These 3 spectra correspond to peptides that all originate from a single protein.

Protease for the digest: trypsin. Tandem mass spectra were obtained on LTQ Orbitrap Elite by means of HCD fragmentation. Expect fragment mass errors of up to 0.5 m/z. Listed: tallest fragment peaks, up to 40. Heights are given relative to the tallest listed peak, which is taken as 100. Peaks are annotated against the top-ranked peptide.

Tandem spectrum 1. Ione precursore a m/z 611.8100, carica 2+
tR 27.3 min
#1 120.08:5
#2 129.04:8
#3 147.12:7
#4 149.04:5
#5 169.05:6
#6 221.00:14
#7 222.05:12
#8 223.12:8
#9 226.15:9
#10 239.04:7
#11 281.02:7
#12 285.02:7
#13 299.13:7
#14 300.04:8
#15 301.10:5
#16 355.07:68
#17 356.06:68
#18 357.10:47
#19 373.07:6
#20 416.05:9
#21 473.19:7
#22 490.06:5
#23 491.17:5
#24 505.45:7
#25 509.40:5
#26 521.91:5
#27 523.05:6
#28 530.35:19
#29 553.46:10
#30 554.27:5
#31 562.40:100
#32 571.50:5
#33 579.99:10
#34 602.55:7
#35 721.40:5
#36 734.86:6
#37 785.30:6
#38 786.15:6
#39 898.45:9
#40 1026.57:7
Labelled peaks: 147.12 = y1, 509.40 = y4, 785.30 = y6, 898.45 = y7, 1026.57 = y8, 562.40 = y9^2, 129.04 = y1-H2O, 491.17 = y4-H2O, 553.46 = y9-H2O^2, 169.05 = a2, 120.08 = F immonium
Best hit: VPQLM(ox)EFSQK (0.99)

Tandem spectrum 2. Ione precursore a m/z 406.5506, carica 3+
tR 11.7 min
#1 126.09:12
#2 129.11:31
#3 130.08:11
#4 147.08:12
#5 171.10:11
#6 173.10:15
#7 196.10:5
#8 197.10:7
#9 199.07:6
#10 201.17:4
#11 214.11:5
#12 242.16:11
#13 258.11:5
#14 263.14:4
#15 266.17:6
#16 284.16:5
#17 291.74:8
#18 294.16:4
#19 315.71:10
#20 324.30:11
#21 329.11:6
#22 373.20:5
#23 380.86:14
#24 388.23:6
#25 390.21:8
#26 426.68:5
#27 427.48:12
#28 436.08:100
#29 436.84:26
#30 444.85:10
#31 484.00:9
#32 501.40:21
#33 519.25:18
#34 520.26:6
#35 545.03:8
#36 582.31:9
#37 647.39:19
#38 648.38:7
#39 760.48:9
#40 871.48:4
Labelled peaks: 147.08 = y1, 390.21 = y3, 519.25 = y4, 647.39 = y5, 324.30 = y5^2, 760.48 = y6, 380.86 = y6^2, 444.85 = y7^2, 501.40 = y8^2, 545.03 = y9^2, 129.11 = y1-H2O, 258.11 = y2-H2O, 373.20 = y3-NH3, 871.48 = y7-NH3, 199.07 = b2-H2O, 436.08 = y7-H2O^2 or y7-NH3^2, 520.26 = y4 isotope, 648.38 = y5 isotope
Best hit: ESIQIKENEK (0.99)

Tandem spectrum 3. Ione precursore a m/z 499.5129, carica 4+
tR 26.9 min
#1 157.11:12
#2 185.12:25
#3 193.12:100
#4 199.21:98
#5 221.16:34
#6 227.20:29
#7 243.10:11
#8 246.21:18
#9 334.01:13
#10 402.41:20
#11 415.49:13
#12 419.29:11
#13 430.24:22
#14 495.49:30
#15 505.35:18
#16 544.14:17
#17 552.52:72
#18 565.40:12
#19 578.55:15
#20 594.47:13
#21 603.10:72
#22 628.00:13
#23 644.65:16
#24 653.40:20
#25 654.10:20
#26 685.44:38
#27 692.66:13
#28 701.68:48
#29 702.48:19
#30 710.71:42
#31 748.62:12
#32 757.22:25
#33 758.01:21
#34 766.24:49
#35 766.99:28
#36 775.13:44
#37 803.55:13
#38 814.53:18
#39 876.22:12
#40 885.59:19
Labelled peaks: 246.21 = y2, 430.24 = y4, 334.01 = y6^2, 803.55 = y7, 552.52 = y10^2, 603.10 = y11^2, 653.40 = y12^2, 710.71 = y13^2, 775.13 = y14^2, 227.20 = b2, 199.21 = a2, 419.29 = a4, 402.41 = y7^2 or y11^3
Best hit: IIGYENTTNGEHHVALVK (0.99)

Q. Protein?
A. Riboflavin biosynthesis protein RibBA (ribBA, B8I3K8, Ruminiclostridium cellulolyticum).

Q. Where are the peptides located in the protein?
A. VPQLMEFSQK (174-183), IIGYENTTNGEHHVALVK (222-239), ESIQIKENEK (372-381).

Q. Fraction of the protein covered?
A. Coverage by residue: 38 of 420 (9%).